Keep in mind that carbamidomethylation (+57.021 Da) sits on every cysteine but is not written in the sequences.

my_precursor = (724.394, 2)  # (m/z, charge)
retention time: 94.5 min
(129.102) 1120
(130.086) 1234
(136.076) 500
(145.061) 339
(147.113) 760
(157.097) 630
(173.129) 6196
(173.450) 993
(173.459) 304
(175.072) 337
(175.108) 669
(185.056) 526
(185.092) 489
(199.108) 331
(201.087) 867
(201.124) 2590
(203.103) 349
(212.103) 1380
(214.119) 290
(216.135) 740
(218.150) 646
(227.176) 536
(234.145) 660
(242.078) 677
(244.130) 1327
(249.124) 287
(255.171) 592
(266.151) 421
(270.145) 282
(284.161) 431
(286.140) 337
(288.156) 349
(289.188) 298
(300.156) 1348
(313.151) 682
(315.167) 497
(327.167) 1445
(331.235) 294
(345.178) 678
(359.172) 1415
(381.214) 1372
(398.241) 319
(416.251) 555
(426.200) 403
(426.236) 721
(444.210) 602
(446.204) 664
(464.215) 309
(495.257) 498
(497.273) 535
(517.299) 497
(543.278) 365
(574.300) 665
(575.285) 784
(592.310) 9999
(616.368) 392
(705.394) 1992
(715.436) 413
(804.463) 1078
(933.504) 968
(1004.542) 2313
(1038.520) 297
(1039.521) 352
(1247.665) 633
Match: SISGVAEVLPNFSK
Match confidence: confident
Formula: C65H106N16O21; Calculated mass: 1446.7718 Da; Explained intensity: 76%; Cleavages seen: 12 of 13; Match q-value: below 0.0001; From protein: Outer membrane autotransporter barrel domain protein (HMPREF0397_1639, D5REK4); Organism: Fusobacterium nucleatum; Neutral mass: 1446.773 Da; Order taken from the database: S1-I2
Matched peaks: 129.102: y1-H2O | 130.086: y1-NH3 | 145.061: SG internal | 147.113: y1 | 157.097: GV internal | 173.129: a2 | 201.087: AE internal | 201.124: b2 | 212.103: PN internal | 216.135: y2-H2O | 234.145: y2 | 244.130: SGV internal | 270.145: b3-H2O | 288.156: b3 | 300.156: VAE internal | 315.167: SGVA internal | 327.167: b4-H2O | 345.178: b4 | 359.172: PNF internal | 381.214: y3 | 426.236: b5-H2O | 446.204: PNFS internal | 495.257: y4 | 497.273: b6-H2O | 574.300: y5-H2O | 575.285: y5-NH3 | 592.310: y5 | 705.394: y6 | 804.463: y7 | 933.504: y8 | 1004.542: y9 | 1247.665: y12

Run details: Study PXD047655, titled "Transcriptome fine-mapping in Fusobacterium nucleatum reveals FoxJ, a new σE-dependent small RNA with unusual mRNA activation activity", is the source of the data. Source organism: Fusobacterium nucleatum subsp. nucleatum ATCC 23726. Experimental condition: strain: ATCC 23726; material: cells; genome: NZ_CP028109.1. For digestion, trypsin was used. Spectra were acquired by HCD fragmentation; the instrument was Orbitrap Fusion.